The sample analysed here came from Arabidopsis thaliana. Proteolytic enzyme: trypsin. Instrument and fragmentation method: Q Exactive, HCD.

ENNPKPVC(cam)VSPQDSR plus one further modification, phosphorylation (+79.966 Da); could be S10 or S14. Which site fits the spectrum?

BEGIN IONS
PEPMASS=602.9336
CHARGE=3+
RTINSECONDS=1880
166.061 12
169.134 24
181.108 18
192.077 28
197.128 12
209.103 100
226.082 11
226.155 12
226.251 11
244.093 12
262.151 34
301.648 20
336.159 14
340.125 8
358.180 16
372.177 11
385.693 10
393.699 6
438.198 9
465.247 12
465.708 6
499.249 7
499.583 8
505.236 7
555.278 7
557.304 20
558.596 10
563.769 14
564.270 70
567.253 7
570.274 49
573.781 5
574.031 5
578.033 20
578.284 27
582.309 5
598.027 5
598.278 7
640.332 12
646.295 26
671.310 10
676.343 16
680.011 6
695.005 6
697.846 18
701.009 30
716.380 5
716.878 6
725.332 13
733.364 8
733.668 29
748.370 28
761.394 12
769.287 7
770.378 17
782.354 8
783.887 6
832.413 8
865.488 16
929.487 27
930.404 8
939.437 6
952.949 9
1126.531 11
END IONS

S10 is the site: ENNPKPVC(cam)VS(ph)PQDSR. Looking at y2 at 262.151, y5²⁺ at 301.648 and y4 at 505.236, the match is with S10, not with S14.

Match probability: 99%
Fragment ions: y2 (262.151) | y4 (505.236) | y5²⁺ (301.648) | y6 (769.287) | y12²⁺ (725.332) | y13²⁺ (782.354) | b2 (244.093) | b8 (939.437) | y6-H3PO4 (671.310) | y6-H3PO4²⁺ (336.159) | y7-H3PO4 (770.378) | y7-H3PO4²⁺ (385.693) | y8-H3PO4 (930.404) | y8-H3PO4²⁺ (465.708) | y10-H3PO4 (1126.531) | y10-H3PO4²⁺ (563.769) | y12-H3PO4²⁺ (676.343) | y13-H3PO4²⁺ (733.364) | b2-H2O (226.082) | b3-H2O (340.125) | b7-H2O (761.394) | parent-H3PO4³⁺ (570.274) | internal-PKPVC(cam) (582.309)